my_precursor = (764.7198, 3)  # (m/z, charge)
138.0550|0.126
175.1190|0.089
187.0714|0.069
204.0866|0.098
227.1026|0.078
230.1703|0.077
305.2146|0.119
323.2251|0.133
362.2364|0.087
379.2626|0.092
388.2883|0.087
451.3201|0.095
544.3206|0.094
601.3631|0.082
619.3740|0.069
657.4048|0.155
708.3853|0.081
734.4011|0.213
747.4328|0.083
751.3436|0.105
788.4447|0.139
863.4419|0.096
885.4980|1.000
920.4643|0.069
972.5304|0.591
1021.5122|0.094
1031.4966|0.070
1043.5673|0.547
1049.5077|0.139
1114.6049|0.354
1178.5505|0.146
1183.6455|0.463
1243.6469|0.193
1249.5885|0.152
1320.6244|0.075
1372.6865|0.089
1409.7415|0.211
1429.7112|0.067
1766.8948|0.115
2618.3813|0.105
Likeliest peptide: GK(tmtpro)EDEGEEAASPMLQIQR
Posterior probability: 0.98
Chemical formula: C89[13C]7H159N25[15N]2O35S; Calculated monoisotopic mass: 2291.1388 Da; Matched intensity: 70%; Precursor neutral mass: 2291.138 Da
Peaks accounted for:
y7: 885.4980
y8: 972.5304
y9: 1043.5673
y10: 1114.6049
b4: 734.4011
y11: 1243.6469
y5: 657.4048
b9: 1249.5885
b8: 1178.5505
b7: 1049.5077
y6: 788.4447
tag ion: 305.2146
b5: 863.4419
a7: 1021.5122
y4: 544.3206
y1: 175.1190
y12: 1372.6865
b3-H2O: 601.3631
b10: 1320.6244
b7-H2O: 1031.4966
b6: 920.4643
int. EG: 187.0714
b3: 619.3740
y13: 1429.7112

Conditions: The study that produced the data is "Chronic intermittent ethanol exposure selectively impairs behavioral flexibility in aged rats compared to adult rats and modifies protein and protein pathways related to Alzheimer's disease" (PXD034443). Sampled organism(s): Rattus norvegicus. Cleavage enzyme: trypsin. Recorded on Q Exactive HF.